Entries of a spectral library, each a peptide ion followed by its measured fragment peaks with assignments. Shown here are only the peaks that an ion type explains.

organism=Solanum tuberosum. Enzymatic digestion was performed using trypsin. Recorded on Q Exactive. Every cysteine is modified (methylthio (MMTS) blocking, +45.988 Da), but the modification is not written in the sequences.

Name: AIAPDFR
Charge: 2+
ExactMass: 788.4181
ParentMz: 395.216
masses: [112.087,120.082,157.133,175.120,185.127,213.088,256.166,267.639,305.161,322.188,420.189,437.214,534.268,588.279,605.304]
heights: [5,30,100,15,44,5,3,14,6,100,3,13,22,3,34]
label: ["imm(R-NH3)","imm(F)","a2","y1","b2","internal-PD","b3","y4(2+)","y2-NH3","y2","y3-NH3","y3","y4","y5-NH3","y5"]
Assignment confidence: high

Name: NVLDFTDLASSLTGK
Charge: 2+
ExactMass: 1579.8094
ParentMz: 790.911
masses: [120.082,129.101,130.086,147.113,186.125,201.123,204.135,213.160,214.119,221.129,229.119,235.108,249.124,263.103,287.169,300.156,305.182,309.189,327.203,330.165,346.140,364.151,389.203,401.205,418.267,425.203,442.230,477.233,479.178,505.299,592.325,663.372,776.457,891.476,992.526,1139.595,1236.610,1254.621,1367.707]
heights: [17,6,2,4,100,3,7,2,50,1,4,2,2,2,1,1,11,2,10,1,2,3,1,1,5,2,4,1,2,7,13,10,6,9,10,7,1,9,8]
label: ["imm(F)","y1-H2O","y1-NH3","y1","a2","internal-SL","y2","internal-VL","b2","internal-FT-CO","internal-LD","internal-DF-CO","internal-FT","internal-DF","y3-H2O","internal-DLA","y3","b3-H2O","b3","internal-TDL","internal-DFT-H2O","internal-DFT","internal-SSLT","internal-TDLA","y4","b4-NH3","b4","internal-LDFT","internal-DFTD","y5","y6","y7","y8","y9","y10","y11","y12-H2O","y12","y13"]
Assignment confidence: very high

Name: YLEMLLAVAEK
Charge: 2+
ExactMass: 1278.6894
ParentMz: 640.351
masses: [102.056,104.054,136.077,242.150,245.132,249.160,276.156,277.155,347.193,374.174,406.198,429.252,446.262,487.259,517.299,630.382,743.465,874.507,1003.550]
heights: [7,3,100,3,4,75,5,25,17,9,9,4,11,3,14,12,10,8,14]
label: ["imm(E)","imm(M)","imm(Y)","internal-AVA","internal-ML","a2","y2","b2","y3","internal-LEM","b3","internal-MLLA","y4","internal-LEML","y5","y6","y7","y8","y9"]
Assignment confidence: very high

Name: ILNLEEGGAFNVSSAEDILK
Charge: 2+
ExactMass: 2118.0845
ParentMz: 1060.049
masses: [120.082,147.111,341.217,357.178,470.261,486.218,617.344,688.385,775.421,862.452,961.525,1075.567,1222.630,1407.713,1536.754]
heights: [43,31,100,27,17,10,17,11,16,37,11,16,16,20,13]
label: ["imm(F)","y1","b3","internal-NLE","internal-LNLE","internal-NLEE","y5","y6","y7","y8","y9","y10","y11","y14","y15"]
Assignment confidence: very high